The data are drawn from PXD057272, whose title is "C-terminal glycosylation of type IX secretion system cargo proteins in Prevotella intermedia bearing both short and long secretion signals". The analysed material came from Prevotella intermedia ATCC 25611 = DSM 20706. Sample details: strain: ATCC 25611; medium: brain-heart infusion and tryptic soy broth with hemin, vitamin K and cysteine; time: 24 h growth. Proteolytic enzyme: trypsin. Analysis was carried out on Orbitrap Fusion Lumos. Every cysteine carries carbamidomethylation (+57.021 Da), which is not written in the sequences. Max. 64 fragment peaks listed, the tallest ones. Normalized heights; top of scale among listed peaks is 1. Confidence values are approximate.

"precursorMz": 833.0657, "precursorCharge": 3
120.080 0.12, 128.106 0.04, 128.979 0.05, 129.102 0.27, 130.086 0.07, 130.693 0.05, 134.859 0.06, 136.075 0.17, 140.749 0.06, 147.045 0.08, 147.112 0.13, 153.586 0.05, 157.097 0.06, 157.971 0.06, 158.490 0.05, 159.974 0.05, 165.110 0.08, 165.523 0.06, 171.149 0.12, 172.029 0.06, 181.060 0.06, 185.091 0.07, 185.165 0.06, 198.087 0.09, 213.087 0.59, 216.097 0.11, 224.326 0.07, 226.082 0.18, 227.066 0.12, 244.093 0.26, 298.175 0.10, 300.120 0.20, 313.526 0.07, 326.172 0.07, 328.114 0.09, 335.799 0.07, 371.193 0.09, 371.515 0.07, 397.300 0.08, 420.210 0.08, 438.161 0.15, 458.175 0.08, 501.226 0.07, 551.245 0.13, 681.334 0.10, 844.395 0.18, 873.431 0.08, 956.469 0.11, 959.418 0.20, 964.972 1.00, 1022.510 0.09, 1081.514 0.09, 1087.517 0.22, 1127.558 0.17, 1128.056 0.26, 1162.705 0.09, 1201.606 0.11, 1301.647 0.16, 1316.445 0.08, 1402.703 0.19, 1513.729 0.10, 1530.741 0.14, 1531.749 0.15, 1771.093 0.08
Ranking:
1) QDPDIPSDVQTTLKDYSGSGFAR (probable, 90%)
PTMs: none; Precursor mass error: -0.6 ppm; Share of listed intensity explained: 65%; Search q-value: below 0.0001; Precursor neutral mass: 2496.175 Da; Residues whose order the peaks leave open: Q1-D2, P3-I5, P6-V9, T12-L13, S17-R23
Identified fragments:
120.080 → immonium F
136.075 → immonium Y
157.097 → internal-PS-CO
185.091 → internal-PS
213.087 → internal-DP
216.097 → a2
226.082 → b2-H2O
227.066 → b2-NH3
244.093 → b2
298.175 → internal-IPS
300.120 → internal-PSD
326.172 → internal-PDI
328.114 → internal-DPD
438.161 → b4-H2O
551.245 → b5-H2O
681.334 → y7
844.395 → y8
956.469 → y18-NH3++
959.418 → y9
964.972 → y18++
1087.517 → y10
1127.558 → y21++
1128.056 → y21++ isotope
1301.647 → y12
1402.703 → y13
1513.729 → y14-NH3
1530.741 → y14
1531.749 → y14 isotope